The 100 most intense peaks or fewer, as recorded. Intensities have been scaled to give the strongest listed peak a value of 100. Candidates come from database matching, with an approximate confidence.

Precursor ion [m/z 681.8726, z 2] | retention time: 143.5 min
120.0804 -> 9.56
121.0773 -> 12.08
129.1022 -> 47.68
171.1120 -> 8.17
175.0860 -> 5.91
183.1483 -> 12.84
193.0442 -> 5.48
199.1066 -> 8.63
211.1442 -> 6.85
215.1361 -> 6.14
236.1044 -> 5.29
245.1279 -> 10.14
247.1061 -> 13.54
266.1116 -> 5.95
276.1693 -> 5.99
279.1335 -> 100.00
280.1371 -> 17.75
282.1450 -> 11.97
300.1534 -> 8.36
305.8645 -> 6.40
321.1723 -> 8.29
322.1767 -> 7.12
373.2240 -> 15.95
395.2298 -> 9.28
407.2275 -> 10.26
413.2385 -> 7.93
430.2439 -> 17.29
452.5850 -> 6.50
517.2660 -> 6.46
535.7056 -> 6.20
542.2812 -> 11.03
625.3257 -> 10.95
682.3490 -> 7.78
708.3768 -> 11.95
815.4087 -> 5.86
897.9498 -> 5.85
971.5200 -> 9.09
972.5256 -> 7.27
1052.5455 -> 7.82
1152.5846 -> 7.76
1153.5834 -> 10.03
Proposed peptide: IPTTLEGPFKPY - secure
Modifications: none
Elemental formula: C66H99N13O18
Monoisotopic mass: 1361.7231 Da
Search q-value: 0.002
Cleavage: one end was not made by the enzyme
Order not shown by the fragments: L5-E6, G7-F9, P11-Y12
Fragment ions: 120.0804 = imm. F; 171.1120 = int. PT-CO; 183.1483 = a_2; 199.1066 = int. PT; 211.1442 = b_2; 245.1279 = int. PF; 276.1693 = int. FK; 279.1335 = y_2; 280.1371 = y_2+i; 282.1450 = int. PTT-H2O; 300.1534 = int. PTT; 373.2240 = int. PFK; 395.2298 = b_4-H2O; 407.2275 = y_3; 413.2385 = b_4; 430.2439 = int. GPFK; 517.2660 = y_9-H2O^2; 542.2812 = int. PTTLE; 625.3257 = y_11^2; 708.3768 = y_6; 1152.5846 = y_10; 1153.5834 = y_10+i

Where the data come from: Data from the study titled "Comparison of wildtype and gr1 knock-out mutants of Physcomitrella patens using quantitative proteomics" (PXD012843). This one is from Physcomitrium patens. Experimental condition: material: protonema; treatment: low light; mixed genotypes: wild type background (plastid roGFP2 sensor line) and gr1 knockout. Protein cleavage by trypsin. Spectra were recorded on Q Exactive using HCD fragmentation.